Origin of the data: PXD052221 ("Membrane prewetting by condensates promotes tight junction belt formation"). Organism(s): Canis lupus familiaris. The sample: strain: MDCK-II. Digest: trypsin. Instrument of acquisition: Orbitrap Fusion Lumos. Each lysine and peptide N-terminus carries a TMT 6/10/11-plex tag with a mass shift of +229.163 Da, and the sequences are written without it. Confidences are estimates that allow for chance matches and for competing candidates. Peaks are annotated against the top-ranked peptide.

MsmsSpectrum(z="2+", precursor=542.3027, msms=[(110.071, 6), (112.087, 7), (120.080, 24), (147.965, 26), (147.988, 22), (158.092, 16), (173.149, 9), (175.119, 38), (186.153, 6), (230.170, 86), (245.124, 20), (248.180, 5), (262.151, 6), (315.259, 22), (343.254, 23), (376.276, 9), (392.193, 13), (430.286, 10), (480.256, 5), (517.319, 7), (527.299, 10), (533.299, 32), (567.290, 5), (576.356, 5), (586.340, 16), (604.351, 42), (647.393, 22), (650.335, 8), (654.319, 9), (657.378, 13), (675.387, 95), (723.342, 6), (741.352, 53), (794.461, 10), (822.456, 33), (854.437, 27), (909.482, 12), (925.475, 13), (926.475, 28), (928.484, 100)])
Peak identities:
mz,ion
112.087,imm. R-17
120.080,imm. F
158.092,y1-17
175.119,y1
230.170,whole tag
245.124,y2-17
262.151,y2
315.259,a1
343.254,b1
392.193,y3-17
430.286,b2
480.256,y4
517.319,b3
533.299,p-18^2+
567.290,y5
576.356,a4
586.340,b4-18
604.351,b4
647.393,a5
654.319,y6
657.378,b5-18
675.387,b5
723.342,y7-18
741.352,y7
794.461,a6
822.456,b6
909.482,b7
Peptide call: ISSSAFSR - confident
Modifications: only the fixed ones | Chemical formula: C44[13C]4H79N12[15N]O15 | Error: -1.4 ppm | Share of listed intensity explained: 70% | Bond coverage: 7 of 7 | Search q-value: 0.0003